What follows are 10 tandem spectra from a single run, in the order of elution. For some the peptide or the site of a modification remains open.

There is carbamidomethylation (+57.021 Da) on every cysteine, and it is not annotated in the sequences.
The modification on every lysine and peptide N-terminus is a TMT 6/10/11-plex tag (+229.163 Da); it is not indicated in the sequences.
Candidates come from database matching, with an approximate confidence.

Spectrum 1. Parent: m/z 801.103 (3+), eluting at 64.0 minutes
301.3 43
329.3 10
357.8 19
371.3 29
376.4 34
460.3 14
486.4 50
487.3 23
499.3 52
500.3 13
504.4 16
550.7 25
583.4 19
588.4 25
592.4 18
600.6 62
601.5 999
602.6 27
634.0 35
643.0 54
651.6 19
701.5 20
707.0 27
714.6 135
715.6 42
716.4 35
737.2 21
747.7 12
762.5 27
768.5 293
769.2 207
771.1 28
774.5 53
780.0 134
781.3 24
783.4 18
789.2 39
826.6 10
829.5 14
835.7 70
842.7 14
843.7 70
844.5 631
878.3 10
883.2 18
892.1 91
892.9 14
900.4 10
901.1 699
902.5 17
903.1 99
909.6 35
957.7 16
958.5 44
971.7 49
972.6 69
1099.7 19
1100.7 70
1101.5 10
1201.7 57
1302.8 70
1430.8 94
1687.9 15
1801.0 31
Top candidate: VMQQQQQTTQQQ[+0.9840]LPQK
P(correct): 0.70
Close rivals: VMQQQQQTTQQ[+0.9840]QLPQK (0.30)
The peaks do not settle the modification site.
Annotation, assuming the first:
y1+	376.4
y2+	504.4
y3+	601.5
y4+	714.6
y7+	1099.7
b1+	329.3
b3+	588.4
b6+	972.6
b7+	1100.7
b8+	1201.7
b9+	1302.8
b10+	1430.8
b12+	1687.9
b13+	1801.0
b13++	901.1
b13-H2O++	892.1
b5+ or b12++	844.5
y3+ 13C	602.6
b7+ 13C	1101.5

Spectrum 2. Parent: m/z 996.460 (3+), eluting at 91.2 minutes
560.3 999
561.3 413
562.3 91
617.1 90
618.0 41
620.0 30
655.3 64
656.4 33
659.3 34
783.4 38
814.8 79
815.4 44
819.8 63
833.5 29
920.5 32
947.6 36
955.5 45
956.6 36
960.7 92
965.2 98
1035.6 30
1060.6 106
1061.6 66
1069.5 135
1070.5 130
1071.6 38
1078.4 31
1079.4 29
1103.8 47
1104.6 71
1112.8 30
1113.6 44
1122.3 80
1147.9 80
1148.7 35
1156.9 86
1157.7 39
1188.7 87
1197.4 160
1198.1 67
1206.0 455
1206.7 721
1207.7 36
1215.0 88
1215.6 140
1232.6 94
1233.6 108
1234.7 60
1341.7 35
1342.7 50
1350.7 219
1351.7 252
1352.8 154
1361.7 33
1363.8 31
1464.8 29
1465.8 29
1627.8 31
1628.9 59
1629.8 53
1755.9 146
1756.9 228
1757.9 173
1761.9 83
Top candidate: TTT[+79.9663]PNMNPAINYQPQSSSSVPCQR
P(correct): 0.65
Close rivals: TT[+79.9663]TPNMNPAINYQPQSSSSVPCQR (0.15)
The peaks do not settle the modification site.
Annotation, assuming the first:
y4+	560.3
y5+	659.3
y7+	833.5
y8+	920.5
y11+	1232.6
y11++	617.1
b6+	955.5
b7+	1069.5
b10+	1350.7
b11+	1464.8
b12+	1627.8
b13+	1755.9
b20++	1215.0
y7-H2O+	815.4
y11-NH3+	1215.6
y12-H2O+	1342.7
b20-H2O++	1206.0
y4+ 13C	561.3
b11+ 13C	1465.8

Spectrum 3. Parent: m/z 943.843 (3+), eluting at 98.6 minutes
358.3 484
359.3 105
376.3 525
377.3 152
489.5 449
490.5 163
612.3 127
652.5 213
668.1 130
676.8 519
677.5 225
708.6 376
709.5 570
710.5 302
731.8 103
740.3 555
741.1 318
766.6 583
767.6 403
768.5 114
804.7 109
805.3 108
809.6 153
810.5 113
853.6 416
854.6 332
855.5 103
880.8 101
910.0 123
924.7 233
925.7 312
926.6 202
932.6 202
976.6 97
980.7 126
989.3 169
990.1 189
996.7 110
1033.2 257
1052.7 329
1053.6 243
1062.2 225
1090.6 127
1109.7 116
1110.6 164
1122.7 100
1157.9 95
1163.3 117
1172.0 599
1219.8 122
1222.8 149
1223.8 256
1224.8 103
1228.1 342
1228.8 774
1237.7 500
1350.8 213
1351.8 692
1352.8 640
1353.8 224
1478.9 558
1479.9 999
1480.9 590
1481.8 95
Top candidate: QPGPVTN[+0.9840]GQLQQPTTGAASGGYIK
P(correct): 0.50
Close rivals: QPGPVTNGQ[+0.9840]LQQPTTGAASGGYIK (0.30); QPGPVTNGQLQ[+0.9840]QPTTGAASGGYIK (0.10); QPGPVTNGQLQQ[+0.9840]PTTGAASGGYIK (0.05)
The peaks do not settle the modification site.
Annotation, assuming the first:
y1+	376.3
y2+	489.5
y3+	652.5
y4+	709.5
y5+	766.6
y6+	853.6
y7+	924.7
y9+	1052.7
y12+	1351.8
y12++	676.8
y13+	1479.9
y14++	804.7
b1+	358.3
b5+	708.6
b6+	809.6
b9+	1109.7
b10+	1222.8
b11+	1350.8
b12+	1478.9
b18++	989.3
b23++	1228.1
b12++ or y13++	740.3
y1+ 13C	377.3
y2+ 13C	490.5
y4+ 13C	710.5
y9+ 13C	1053.6
y12+ 13C	1352.8
y13+ 13C	1480.9

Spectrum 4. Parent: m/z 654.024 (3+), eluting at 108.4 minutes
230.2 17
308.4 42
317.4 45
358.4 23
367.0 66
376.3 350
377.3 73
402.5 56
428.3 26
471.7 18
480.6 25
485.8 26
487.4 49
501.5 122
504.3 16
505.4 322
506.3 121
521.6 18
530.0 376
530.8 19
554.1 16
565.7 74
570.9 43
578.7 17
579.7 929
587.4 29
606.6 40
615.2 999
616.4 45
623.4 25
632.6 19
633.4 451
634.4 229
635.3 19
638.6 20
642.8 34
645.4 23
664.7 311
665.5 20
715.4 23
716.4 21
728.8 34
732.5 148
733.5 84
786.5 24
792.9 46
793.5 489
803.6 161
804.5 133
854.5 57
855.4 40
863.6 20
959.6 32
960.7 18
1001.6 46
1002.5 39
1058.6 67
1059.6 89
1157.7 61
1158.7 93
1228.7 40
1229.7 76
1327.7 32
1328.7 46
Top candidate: IED[-18.0106]GNNFGVAVQEK
P(correct): 0.55
Close rivals: IE[-18.0106]DGNNFGVAVQEK (0.25)
The peaks do not settle the modification site.
Annotation, assuming the first:
y1+	376.3
y2+	505.4
y3+	633.4
y3++	317.4
y4+	732.5
y4++	367.0
y5+	803.6
y5++	402.5
y7+	959.6
y7++	480.6
b6+	854.5
b7+	1001.6
b7++	501.5
b8+	1058.6
b8++	530.0
b9+	1157.7
b9++	579.7
b10+	1228.7
b10++	615.2
b11+	1327.7
b11++	664.7
y1-H2O+	358.4
y2-H2O+	487.4
y4-NH3+	715.4
y5-NH3+	786.5
y1+ 13C	377.3
y2+ 13C	506.3
y3+ 13C	634.4
y4+ 13C	733.5
b6+ 13C	855.4
y7+ 13C	960.7

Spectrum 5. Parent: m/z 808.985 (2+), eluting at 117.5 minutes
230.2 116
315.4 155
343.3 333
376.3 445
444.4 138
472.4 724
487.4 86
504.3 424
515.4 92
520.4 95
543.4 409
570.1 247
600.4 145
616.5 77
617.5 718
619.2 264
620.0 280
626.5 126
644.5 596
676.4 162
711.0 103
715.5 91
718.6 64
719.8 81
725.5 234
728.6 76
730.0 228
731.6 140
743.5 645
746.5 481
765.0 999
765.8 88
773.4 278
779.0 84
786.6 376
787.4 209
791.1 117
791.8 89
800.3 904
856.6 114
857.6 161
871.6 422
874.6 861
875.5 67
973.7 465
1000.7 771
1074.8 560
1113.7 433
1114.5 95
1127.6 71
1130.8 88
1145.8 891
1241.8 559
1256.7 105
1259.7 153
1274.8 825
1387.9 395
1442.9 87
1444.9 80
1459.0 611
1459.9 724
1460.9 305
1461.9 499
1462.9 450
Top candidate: LQ[+0.9840]ATVQELQK
P(correct): 0.99
Close rivals: n/a
Matched intensity: 64%
Annotation:
y1+	376.3
y2+	504.3
y3+	617.5
y4+	746.5
y5+	874.6
y6+	973.7
y7+	1074.8
y8+	1145.8
y9+	1274.8
b1+	343.3
b2+	472.4
b3+	543.4
b4+	644.5
b5+	743.5
b6+	871.6
b7+	1000.7
b8+	1113.7
b9+	1241.8
y3-NH3+	600.4
y4-H2O+	728.6
y5-H2O+	856.6
y5-NH3+	857.6
y8-H2O+	1127.6
y9-H2O+	1256.7
b4-H2O+	626.5
b5-H2O+	725.5
a1+	315.4
a2+	444.4
a3+	515.4
a4+	616.5
a5+	715.5
y2-NH3+ or y6++	487.4
precursor-H2O++	800.3
y5+ 13C	875.5

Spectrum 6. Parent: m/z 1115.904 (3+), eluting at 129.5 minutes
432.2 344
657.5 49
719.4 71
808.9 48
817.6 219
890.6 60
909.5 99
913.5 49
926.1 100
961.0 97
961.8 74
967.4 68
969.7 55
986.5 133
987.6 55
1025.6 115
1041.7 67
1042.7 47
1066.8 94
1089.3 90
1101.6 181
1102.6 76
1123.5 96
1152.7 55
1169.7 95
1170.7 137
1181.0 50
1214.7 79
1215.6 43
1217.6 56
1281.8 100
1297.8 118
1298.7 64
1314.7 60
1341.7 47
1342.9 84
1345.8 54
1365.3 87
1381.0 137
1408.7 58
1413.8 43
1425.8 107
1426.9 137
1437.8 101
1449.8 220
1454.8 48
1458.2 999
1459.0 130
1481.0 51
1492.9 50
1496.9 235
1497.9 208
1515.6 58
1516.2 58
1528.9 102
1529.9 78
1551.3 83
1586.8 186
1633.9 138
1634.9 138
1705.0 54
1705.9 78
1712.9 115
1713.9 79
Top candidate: SN[+0.9840]GETPAVDIGAADLAHAQQQQQQALQVAR
P(correct): 0.95
Close rivals: n/a
Matched intensity: 67%
Annotation:
y6+	657.5
y8+	913.5
y9+	1041.7
y10+	1169.7
y11+	1297.8
y12+	1425.8
y13+	1496.9
y14+	1633.9
y14++	817.6
y15+	1705.0
y16++	909.5
y20++	1066.8
y21++	1123.5
y28++	1458.2
y29++	1515.6
b2+	432.2
b5+	719.4
b8+	986.5
b9+	1101.6
b10+	1214.7
b13+	1413.8
b14+	1528.9
b16+	1712.9
b18++	961.0
b20++	1089.3
b25++	1381.0
y10-NH3+	1152.7
y12-NH3+	1408.7
b8+ 13C	987.6
y9+ 13C	1042.7
b9+ 13C	1102.6
b10+ 13C	1215.6
y11+ 13C	1298.7
y13+ 13C	1497.9
b14+ 13C	1529.9
y14+ 13C	1634.9
b16+ 13C	1713.9

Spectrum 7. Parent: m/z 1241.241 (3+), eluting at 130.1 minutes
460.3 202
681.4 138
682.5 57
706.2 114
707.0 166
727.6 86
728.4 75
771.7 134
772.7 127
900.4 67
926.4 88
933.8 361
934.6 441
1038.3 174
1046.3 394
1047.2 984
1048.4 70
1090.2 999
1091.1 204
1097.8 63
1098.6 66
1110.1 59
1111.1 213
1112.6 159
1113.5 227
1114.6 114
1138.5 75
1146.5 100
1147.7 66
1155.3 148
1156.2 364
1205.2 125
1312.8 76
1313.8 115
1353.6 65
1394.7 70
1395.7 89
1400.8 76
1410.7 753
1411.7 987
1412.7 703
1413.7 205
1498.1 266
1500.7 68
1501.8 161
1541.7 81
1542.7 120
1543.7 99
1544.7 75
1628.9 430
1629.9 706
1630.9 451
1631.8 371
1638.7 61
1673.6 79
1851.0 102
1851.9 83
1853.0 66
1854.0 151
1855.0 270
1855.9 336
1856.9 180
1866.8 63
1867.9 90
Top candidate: TEPGIGPEGNMSTGAPQPNLMPSN[+0.9840]PDSGM[+15.9949]YSPSR selected as M+2
P(correct): 0.40
Close rivals: TEPGIGPEGNMSTGAPQPNLMPSNPDSGM[+15.9949]YSPSR selected as M+3 (0.30); TEPGIGPEGNMSTGAPQPN[+0.9840]LMPSNPDSGM[+15.9949]YSPSR selected as M+2 (0.15)
The 1 Da shift has two readings: isotope or deamidation.
Annotation, assuming the first:
y8+	900.4
y10+	1112.6
y13+	1411.7
y13++	706.2
y14+	1542.7
y17+	1866.8
y17++	933.8
y19++	1046.3
b2+	460.3
b5+	727.6
b11+	1312.8
b13+	1500.7
b15+	1628.9
b17+	1854.0
b21++	1155.3
b25++	1353.6
b26++	1410.7
y13-NH3+	1394.7
y15-NH3+	1638.7
y13+ 13C	1412.7
y14+ 13C	1543.7
y17+ 13C	1867.9

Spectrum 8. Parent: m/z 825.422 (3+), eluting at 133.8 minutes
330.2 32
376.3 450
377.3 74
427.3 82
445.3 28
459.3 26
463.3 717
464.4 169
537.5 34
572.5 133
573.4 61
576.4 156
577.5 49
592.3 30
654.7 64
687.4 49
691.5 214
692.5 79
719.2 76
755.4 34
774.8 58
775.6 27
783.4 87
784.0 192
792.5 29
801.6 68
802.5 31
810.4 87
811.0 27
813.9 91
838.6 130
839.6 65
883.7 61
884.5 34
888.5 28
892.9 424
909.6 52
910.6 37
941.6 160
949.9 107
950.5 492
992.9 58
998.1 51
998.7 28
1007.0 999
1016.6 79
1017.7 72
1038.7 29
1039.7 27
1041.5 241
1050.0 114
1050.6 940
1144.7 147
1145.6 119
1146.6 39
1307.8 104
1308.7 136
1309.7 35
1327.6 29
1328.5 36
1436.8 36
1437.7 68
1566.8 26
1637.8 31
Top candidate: QTIDNSQ[+0.9840]GAYQEAFDISK
P(correct): 0.55
Close rivals: QTIDN[+0.9840]SQGAYQEAFDISK (0.25); QTIDNSQGAYQ[+0.9840]EAFDISK (0.15)
The peaks do not settle the modification site.
Annotation, assuming the first:
y1+	376.3
y2+	463.3
y3+	576.4
y4+	691.5
y5+	838.6
y6+	909.6
y7+	1038.7
b2+	459.3
b3+	572.5
b4+	687.4
b5+	801.6
b6+	888.5
b10+	1308.7
b11+	1436.8
b12++	783.4
b14++	892.9
b15++	949.9
b17++ or y17-H2O++	1050.0
y1+ 13C	377.3
y2+ 13C	464.4
y3+ 13C	577.5
y4+ 13C	692.5
b5+ 13C	802.5
y5+ 13C	839.6
y6+ 13C	910.6
b10+ 13C	1309.7

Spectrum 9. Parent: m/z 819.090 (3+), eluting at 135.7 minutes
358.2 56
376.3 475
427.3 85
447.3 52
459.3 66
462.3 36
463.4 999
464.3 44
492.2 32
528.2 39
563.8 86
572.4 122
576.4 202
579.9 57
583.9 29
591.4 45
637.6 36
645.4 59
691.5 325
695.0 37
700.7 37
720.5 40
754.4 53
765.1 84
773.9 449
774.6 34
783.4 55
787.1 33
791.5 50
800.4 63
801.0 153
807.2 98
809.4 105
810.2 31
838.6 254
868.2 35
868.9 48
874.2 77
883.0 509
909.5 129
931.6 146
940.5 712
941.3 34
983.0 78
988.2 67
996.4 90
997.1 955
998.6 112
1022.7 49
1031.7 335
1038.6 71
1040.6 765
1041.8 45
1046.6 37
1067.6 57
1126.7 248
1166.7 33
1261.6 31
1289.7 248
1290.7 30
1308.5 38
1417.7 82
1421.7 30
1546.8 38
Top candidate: QTID[-18.0106]NSQGAYQEAFDISK
P(correct): 0.55
Close rivals: QTIDNS[-18.0106]QGAYQEAFDISK (0.30)
The peaks do not settle the modification site.
Annotation, assuming the first:
y1+	376.3
y2+	463.4
y3+	576.4
y4+	691.5
y5+	838.6
y6+	909.5
y7+	1038.6
y8+	1166.7
y8++	583.9
b2+	459.3
b3+	572.4
b5+	783.4
b7+	998.6
b9+	1126.7
b9++	563.8
b10+	1289.7
b10++	645.4
b11+	1417.7
b12+	1546.8
b12++	773.9
b13++	809.4
b14++	883.0
b15++	940.5
b16++	997.1
b17++	1040.6
y11-H2O++	720.5
b12-H2O++	765.1
b15-H2O++	931.6
b16-H2O++	988.2
b17-H2O++	1031.7
y2+ 13C	464.3
b10+ 13C	1290.7

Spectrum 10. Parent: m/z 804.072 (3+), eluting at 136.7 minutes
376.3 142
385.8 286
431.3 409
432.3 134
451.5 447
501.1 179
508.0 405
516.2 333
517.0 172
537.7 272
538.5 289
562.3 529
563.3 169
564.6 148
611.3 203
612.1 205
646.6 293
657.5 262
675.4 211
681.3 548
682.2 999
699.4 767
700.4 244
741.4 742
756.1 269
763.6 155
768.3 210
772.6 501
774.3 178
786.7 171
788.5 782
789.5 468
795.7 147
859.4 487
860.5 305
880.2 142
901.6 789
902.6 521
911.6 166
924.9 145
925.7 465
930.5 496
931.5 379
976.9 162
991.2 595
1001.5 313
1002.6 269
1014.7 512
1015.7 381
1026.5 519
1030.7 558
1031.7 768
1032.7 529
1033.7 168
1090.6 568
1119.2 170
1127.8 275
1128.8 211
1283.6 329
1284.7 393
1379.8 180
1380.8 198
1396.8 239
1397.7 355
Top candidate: CSPTLLLLN[-17.0265]GQAACHMAQGR
P(correct): 0.55
Close rivals: CSPTLLLLNGQ[-17.0265]AACHMAQGR (0.20)
The peaks do not settle the modification site.
Annotation, assuming the first:
y4+	431.3
y5+	562.3
y6+	699.4
y7+	859.4
y8+	930.5
y9+	1001.5
y12+	1283.6
y13+	1396.8
b4+	675.4
b5+	788.5
b6+	901.6
b7+	1014.7
b8+	1127.8
b12++	741.4
b15++	924.9
b17++	1026.5
b4-H2O+	657.5
y4+ 13C	432.3
y5+ 13C	563.3
y6+ 13C	700.4
b5+ 13C	789.5
y7+ 13C	860.5
b6+ 13C	902.6
y8+ 13C	931.5
b7+ 13C	1015.7
b8+ 13C	1128.8

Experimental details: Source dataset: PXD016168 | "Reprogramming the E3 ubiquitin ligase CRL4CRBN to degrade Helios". Biological source: Homo sapiens. Recorded for this sample: run type: fraction series; strain: Jurkat; material: cells; health: T-cell acute lymphoblastic leukemia cell line; time: 4 hours; tmt channels: vehicle (DMSO) x3, ALV1 1 µM, ALV2 1 µM; fraction: 19. The protease used was trypsin. Note that the data were acquired on Orbitrap Fusion Lumos with CID fragmentation. MS2 resolution: low (0.5 m/z tolerance).